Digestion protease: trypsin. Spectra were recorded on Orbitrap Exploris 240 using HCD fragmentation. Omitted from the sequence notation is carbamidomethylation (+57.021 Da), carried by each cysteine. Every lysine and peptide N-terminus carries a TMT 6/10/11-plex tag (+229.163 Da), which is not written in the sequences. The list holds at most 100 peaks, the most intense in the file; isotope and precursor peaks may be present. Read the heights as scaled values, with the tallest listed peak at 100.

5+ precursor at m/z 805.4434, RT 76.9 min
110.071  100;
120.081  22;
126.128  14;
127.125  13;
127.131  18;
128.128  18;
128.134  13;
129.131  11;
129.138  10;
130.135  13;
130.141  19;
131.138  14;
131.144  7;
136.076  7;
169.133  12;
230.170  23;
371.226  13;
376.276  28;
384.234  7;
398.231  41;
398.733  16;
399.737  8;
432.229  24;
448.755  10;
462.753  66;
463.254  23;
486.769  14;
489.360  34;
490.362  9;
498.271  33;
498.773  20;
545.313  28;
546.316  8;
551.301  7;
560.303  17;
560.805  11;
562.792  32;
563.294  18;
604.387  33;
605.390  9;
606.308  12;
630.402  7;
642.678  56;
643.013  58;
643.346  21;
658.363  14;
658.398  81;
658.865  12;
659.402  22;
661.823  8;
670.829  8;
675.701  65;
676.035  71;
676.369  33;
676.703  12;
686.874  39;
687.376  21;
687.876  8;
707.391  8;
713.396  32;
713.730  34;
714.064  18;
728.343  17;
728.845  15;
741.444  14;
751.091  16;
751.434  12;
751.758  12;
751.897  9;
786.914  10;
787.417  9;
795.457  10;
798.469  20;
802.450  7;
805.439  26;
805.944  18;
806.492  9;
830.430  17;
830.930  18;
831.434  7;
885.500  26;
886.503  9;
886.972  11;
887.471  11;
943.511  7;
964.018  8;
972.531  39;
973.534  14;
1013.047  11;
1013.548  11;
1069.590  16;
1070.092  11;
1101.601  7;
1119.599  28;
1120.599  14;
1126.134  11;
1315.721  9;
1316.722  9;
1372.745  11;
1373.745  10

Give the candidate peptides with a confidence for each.
SDILHEAESEDLKVIIISAEGPVFSSGHDLK, 0.99

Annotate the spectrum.
y1: 376.28
y2: 489.36
y3: 604.39
y4: 741.44
y4^2+: 371.23
y5: 798.47
y6: 885.50
y7: 972.53
y7^2+: 486.77
y8: 1119.60
y8^2+: 560.30
y10: 1315.72
y10^2+: 658.36
y11: 1372.75
y11^2+: 686.87
y13^2+: 786.91
y14^2+: 830.43
y15^2+: 886.97
y16^2+: 943.51
b2: 432.23
b3: 545.31
b4: 658.40
b5: 795.46
b5^2+: 398.23
b6^2+: 462.75
b7^2+: 498.27
b8^2+: 562.79
b9^2+: 606.31
b10^2+: 670.83
b11^2+: 728.34
b13^3+: 642.68
b14^2+: 1013.05
b14^3+: 675.70
b15^2+: 1069.59
b15^3+: 713.40
b16^2+: 1126.13
b16^3+: 751.09
y8-18^2+: 551.30
b10-18^2+: 661.82
a4: 630.40
precursor^5+: 805.44
Imm-H: 110.07
Imm-F: 120.08
cleaved tag: 230.17
tag reporter: 126.13
tag reporter: 127.13
tag reporter: 127.13
tag reporter: 128.13
tag reporter: 128.13
tag reporter: 129.13
tag reporter: 129.14
tag reporter: 130.14
tag reporter: 130.14
tag reporter: 131.14
tag reporter: 131.14
b5^2+ 13C: 398.73
b6^2+ 13C: 463.25
y2 13C: 490.36
b7^2+ 13C: 498.77
b3 13C: 546.32
y8^2+ 13C: 560.81
b8^2+ 13C: 563.29
y3 13C: 605.39
b13^3+ 13C: 643.01
b13^3+ 13C2: 643.35
y10^2+ 13C: 658.87
b4 13C: 659.40
b14^3+ 13C: 676.04
b14^3+ 13C2: 676.37
b14^3+ 13C3: 676.70
y11^2+ 13C: 687.38
y11^2+ 13C2: 687.88
b15^3+ 13C: 713.73
b15^3+ 13C2: 714.06
b11^2+ 13C: 728.85
y13^2+ 13C: 787.42
y14^2+ 13C: 830.93
y14^2+ 13C2: 831.43
y6 13C: 886.50
y15^2+ 13C: 887.47
y7 13C: 973.53
b14^2+ 13C: 1013.55
b15^2+ 13C: 1070.09
y8 13C: 1120.60
y10 13C: 1316.72
y11 13C: 1373.75

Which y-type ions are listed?
y1, y2, y3, y4, y5, y6, y7, y8, y10, y11, y13, y14, y15 and y16.

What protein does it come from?
Enoyl-CoA hydratase domain-containing protein 3, mitochondrial (Echdc3, Q9D7J9), residues 80 to 110.

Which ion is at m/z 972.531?
m/z 972.531 is labelled y7, which refers to the last 7 residues (SSGHDLK), charge 1+.

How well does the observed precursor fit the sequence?
The calculated m/z equals 805.4437; accordingly, the error equals -0.4 ppm.